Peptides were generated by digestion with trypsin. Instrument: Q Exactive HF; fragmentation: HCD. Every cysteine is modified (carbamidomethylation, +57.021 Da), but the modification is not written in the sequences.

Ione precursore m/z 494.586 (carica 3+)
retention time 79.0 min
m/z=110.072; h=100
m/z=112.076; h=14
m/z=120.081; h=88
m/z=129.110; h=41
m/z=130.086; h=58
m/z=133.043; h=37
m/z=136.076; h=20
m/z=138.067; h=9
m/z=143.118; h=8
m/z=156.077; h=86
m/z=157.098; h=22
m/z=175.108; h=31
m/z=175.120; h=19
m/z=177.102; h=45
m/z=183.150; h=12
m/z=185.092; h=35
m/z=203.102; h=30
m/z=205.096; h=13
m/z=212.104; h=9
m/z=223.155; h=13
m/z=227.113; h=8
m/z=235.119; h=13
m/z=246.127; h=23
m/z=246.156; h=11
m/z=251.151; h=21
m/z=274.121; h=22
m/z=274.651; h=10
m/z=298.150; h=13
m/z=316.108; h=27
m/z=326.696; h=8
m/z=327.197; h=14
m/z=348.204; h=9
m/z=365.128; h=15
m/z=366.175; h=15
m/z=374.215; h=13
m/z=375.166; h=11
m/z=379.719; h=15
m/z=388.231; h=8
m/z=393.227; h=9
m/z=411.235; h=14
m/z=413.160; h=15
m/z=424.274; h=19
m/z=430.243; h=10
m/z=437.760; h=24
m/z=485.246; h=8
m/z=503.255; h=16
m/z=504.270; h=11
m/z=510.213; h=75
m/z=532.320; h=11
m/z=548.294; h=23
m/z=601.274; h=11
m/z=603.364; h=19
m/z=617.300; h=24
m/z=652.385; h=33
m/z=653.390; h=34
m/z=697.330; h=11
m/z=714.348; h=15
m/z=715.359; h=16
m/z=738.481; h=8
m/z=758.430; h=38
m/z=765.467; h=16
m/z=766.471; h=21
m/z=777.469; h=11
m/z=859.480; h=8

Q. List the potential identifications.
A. TTESGFTPLHIAAH
Conf.: secure, 99%

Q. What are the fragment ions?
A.
156.077 y1
227.113 y2
298.150 y3
411.235 y4
548.294 y5
274.651 y5 2+
758.430 y7
379.719 y7 2+
859.480 y8
430.243 y8 2+
203.102 b2
138.067 y1-H2O
393.227 y4-H2O
185.092 b2-H2O
175.108 a2
348.204 internal PLH
532.320 internal PLHIA
603.364 internal PLHIAA
110.072 Imm-H
120.081 Imm-F

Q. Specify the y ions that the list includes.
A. y1, y2, y3, y4, y5, y7 and y8.

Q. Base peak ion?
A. m/z 110.072 corresponds to Imm-H, i.e. the immonium ion of histidine.

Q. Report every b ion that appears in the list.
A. b2.